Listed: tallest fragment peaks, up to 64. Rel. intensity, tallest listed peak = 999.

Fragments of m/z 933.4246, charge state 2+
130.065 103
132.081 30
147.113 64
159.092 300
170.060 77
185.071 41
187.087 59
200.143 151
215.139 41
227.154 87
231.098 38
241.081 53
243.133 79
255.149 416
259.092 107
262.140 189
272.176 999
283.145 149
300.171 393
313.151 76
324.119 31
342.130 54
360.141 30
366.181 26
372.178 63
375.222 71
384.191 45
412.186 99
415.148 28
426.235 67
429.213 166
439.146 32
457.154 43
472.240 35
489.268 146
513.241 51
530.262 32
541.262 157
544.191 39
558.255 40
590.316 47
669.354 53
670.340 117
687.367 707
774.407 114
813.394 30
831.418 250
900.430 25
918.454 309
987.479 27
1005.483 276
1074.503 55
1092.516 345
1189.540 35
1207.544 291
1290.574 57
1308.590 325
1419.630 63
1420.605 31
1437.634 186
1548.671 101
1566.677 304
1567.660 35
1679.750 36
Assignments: {"147.113": "y1", "262.140": "y2", "375.222": "y3", "489.268": "y4", "590.316": "y5", "687.367": "y6", "831.418": "y8", "918.454": "y9", "1005.483": "y10", "1092.516": "y11", "1207.544": "y12", "1308.590": "y13", "1437.634": "y14", "1566.677": "y15", "1679.750": "y16", "300.171": "b2", "429.213": "b3", "558.255": "b4", "472.240": "y4-NH3", "669.354": "y6-H2O", "670.340": "y6-NH3", "987.479": "y10-H2O", "1074.503": "y11-H2O", "1189.540": "y12-H2O", "1290.574": "y13-H2O", "1419.630": "y14-H2O", "1420.605": "y14-NH3", "1548.671": "y15-H2O", "272.176": "a2", "530.262": "a4", "215.139": "LE-CO internal", "231.098": "ET internal", "241.081": "EE-H2O internal", "243.133": "LE internal", "259.092": "EE internal", "313.151": "PTN internal", "342.130": "EET-H2O internal", "360.141": "EET internal", "372.178": "LEE internal", "426.235": "PTNL internal", "541.262": "PTNLD internal", "159.092": "imm(W)"}
Best match: WLEETDSSSGSPTNLDK
Posterior probability: 0.99
Could also be: none
Mods: none; Elemental formula: C78H120N20O33; Monoisotopic mass: 1864.8327 Da; Precursor error: +1.1 ppm; Backbone bonds with an ion: 15 of 16

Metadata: Fragmentation by HCD. Origin: chemical peptide synthesis.